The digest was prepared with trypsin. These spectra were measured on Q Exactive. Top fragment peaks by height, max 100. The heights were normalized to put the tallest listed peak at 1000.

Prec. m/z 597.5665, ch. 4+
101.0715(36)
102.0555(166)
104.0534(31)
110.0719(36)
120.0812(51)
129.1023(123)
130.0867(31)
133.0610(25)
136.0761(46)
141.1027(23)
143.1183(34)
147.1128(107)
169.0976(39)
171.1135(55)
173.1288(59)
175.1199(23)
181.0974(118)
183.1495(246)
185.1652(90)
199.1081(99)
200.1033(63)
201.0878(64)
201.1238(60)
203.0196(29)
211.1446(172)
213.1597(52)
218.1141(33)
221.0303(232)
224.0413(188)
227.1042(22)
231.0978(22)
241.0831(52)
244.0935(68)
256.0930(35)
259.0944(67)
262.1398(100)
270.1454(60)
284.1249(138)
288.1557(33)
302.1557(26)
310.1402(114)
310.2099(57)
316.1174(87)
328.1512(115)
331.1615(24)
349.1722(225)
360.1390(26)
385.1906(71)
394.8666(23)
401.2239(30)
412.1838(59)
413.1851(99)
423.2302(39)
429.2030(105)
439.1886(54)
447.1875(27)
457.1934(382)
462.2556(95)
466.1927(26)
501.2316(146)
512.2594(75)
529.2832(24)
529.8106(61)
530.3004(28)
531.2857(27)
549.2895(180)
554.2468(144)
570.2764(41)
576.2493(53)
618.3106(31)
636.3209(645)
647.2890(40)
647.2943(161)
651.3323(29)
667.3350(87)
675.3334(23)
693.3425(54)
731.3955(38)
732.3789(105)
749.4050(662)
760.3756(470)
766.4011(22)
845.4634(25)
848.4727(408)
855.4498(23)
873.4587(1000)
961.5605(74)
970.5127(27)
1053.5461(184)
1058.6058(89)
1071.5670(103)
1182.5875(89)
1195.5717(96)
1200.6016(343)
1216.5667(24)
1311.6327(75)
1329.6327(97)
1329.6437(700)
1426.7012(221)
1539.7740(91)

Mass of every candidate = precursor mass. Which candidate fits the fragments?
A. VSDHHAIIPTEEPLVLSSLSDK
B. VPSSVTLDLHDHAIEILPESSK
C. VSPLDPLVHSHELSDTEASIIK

Best fit: A
Matching the b and y ions to the spectrum gives 22 for A, 2 for B and 1 for C.

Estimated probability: 0.99
Fragment annotation:
  102.0555 immonium E
  110.0719 immonium H
  129.1023 y1-H2O
  130.0867 y1-NH3
  147.1128 y1
  169.0976 b2-H2O
  171.1135 int. PT-CO
  173.1288 int. LS-CO
  181.0974 int. PT-H2O
  183.1495 int. IP-CO
  185.1652 int. LV-CO
  199.1081 int. PT
  201.1238 int. LS
  211.1446 int. IP
  213.1597 int. LV
  227.1042 int. EP
  231.0978 int. TE
  241.0831 int. EE-H2O
  259.0944 int. EE
  262.1398 y2
  270.1454 int. LSS-H2O
  284.1249 b3-H2O
  288.1557 int. LSS
  310.1402 int. PTE-H2O
  328.1512 int. PTE
  331.1615 y3-H2O
  349.1722 y3
  360.1390 int. TEE
  439.1886 b4
  457.1934 int. PTEE
  462.2556 y4
  529.8106 y10++
  549.2895 y5
  554.2468 int. PTEEP
  576.2493 b5
  618.3106 y6-H2O
  636.3209 y6
  647.2890 b6
  667.3350 int. PTEEPL
  731.3955 y7-H2O
  732.3789 y7-NH3
  749.4050 y7
  760.3756 b7
  845.4634 a8
  848.4727 y8
  855.4498 b8-H2O
  873.4587 b8
  961.5605 y9
  970.5127 b9
  1053.5461 b10-H2O
  1058.6058 y10
  1071.5670 b10
  1182.5875 b11-H2O
  1200.6016 b11
  1311.6327 b12-H2O
  1329.6437 b12
  1426.7012 b13
  1539.7740 b14